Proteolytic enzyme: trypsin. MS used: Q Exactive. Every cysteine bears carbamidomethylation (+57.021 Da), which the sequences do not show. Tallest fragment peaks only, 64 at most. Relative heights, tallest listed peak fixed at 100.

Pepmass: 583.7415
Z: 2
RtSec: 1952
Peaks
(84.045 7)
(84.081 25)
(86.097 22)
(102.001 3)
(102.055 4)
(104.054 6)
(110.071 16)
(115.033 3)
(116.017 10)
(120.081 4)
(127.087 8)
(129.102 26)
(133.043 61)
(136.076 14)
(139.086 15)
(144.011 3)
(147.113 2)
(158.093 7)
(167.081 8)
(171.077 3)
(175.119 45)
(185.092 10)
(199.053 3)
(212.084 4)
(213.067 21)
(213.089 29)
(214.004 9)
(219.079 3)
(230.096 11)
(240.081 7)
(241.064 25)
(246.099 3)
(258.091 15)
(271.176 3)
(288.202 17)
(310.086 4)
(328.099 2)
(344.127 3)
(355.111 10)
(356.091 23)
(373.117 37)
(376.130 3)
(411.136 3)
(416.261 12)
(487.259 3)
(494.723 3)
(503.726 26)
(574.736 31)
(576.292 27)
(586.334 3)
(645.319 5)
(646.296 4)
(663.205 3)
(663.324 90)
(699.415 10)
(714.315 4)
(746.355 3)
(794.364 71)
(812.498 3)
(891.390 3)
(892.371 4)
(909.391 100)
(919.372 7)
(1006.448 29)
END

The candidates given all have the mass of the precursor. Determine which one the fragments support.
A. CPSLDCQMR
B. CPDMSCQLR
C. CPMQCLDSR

B fits best. The matched b and y ions number 5 for A, 11 for B and 5 for C.

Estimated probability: 99%
Annotation: 175.119: y1 +R, 288.202: y2 +L, 416.261: y3 +Q, 576.292: y4 +C, 663.324: y5 +S, 794.364: y6 +M, 909.391: y7 +D, 1006.448: y8 +P, 503.726: y8^2+, 258.091: b2 +CP, 373.117: b3 +D, 158.093: y1-17, 271.176: y2-17, 645.319: y5-18, 646.296: y5-17, 892.371: y7-17, 494.723: y8-18^2+, 240.081: b2-18, 355.111: b3-18, 133.043: a1, 230.096: a2, 574.736: precursor-18^2+, 185.092: int(PD-28), 213.089: int(PD), 219.079: int(MS), 344.127: int(PDM), 376.130: int(SCQ), 84.045: imm Q-17, 86.097: imm L/I, 104.054: imm M